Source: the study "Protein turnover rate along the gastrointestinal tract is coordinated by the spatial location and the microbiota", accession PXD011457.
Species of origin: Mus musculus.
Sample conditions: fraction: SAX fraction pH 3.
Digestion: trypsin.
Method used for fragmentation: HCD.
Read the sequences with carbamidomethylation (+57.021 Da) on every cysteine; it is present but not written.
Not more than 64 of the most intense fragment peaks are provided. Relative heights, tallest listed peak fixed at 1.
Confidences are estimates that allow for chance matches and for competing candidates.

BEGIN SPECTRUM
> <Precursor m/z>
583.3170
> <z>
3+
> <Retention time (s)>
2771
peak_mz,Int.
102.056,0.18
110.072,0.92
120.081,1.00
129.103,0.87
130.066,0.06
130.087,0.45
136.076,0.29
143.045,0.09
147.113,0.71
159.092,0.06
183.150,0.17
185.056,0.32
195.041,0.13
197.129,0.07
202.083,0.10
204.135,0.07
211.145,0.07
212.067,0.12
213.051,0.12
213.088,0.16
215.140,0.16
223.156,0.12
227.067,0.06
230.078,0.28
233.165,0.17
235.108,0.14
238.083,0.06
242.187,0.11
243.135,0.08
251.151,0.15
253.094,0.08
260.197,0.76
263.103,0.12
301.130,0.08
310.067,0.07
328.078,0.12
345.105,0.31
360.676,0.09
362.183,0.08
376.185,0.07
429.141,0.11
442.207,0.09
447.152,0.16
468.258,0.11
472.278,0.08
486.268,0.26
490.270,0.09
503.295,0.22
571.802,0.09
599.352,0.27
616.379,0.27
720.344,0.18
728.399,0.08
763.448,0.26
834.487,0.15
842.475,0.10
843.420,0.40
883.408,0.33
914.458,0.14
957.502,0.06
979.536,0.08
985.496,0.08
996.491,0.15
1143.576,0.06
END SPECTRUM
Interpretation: RISEIEDAAFLAREK
How sure: 0.99
Precursor error: +1.6 ppm; Observed mass: 1746.929 Da
Peak identities: {"immonium E": 102.056, "immonium F": 120.081, "y1-H2O": 129.103, "y1-NH3": 130.087, "y1": 147.113, "b4-H2O": 468.258, "b4": 486.268, "y4": 503.295, "b5": 599.352, "y5": 616.379, "b6": 728.399, "y6": 763.448, "y7": 834.487, "b7": 843.420, "b8": 914.458, "a9": 957.502, "b9": 985.496}
Another precursor seems to contribute: DNDFIYHDRVPDLK (3+, m/z 582.95): b2 230.078, y2 260.197, b3 345.105, y4 472.278, y7 842.475, y8 979.536